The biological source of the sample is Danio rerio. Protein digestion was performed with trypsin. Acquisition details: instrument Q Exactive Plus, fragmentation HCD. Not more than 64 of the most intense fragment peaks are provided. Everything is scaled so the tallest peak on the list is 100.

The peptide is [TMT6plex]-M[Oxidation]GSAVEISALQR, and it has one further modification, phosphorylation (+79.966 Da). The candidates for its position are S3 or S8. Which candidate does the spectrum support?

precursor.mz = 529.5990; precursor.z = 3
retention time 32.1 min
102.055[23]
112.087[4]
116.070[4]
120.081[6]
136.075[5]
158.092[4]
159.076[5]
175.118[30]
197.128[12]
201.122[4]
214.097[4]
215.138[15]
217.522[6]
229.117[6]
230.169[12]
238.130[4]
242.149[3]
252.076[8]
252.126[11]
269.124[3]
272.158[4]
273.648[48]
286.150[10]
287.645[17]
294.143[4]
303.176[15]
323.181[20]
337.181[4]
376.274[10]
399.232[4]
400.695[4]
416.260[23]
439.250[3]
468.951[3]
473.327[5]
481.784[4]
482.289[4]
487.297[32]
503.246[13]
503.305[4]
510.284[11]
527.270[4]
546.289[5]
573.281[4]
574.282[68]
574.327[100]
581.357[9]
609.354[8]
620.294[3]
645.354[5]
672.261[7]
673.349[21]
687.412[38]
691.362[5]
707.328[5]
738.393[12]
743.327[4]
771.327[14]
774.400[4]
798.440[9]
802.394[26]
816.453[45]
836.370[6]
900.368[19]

The answer is S3, corresponding to [TMT6plex]-M[Oxidation]GS[Phospho]AVEISALQR. Compatible with y(5) at 574.327, y(6) at 687.412 and y(7) at 816.453: S3. Not compatible: S8.

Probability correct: 0.99
Peak labels:
m/z 175.118: y(1)
m/z 303.176: y(2)
m/z 416.260: y(3)
m/z 487.297: y(4)
m/z 574.327: y(5)
m/z 687.412: y(6)
m/z 816.453: y(7)
m/z 672.261: b(4)
m/z 771.327: b(5)
m/z 900.368: b(6)
m/z 158.092: y(1)-NH3
m/z 286.150: y(2)-NH3
m/z 399.232: y(3)-NH3
m/z 798.440: y(7)-H2O
m/z 503.246: b(3)-H3PO4
m/z 574.282: b(4)-H3PO4
m/z 673.349: b(5)-H3PO4
m/z 707.328: b(5)-CH4SO
m/z 802.394: b(6)-H3PO4
m/z 836.370: b(6)-CH4SO
m/z 743.327: a(5)
m/z 159.076: int SA
m/z 201.122: int IS
m/z 229.117: int VE
m/z 242.149: int LQ
m/z 272.158: int ISA
m/z 102.055: Imm-E
m/z 112.087: Imm-R-NH3
m/z 230.169: intact tag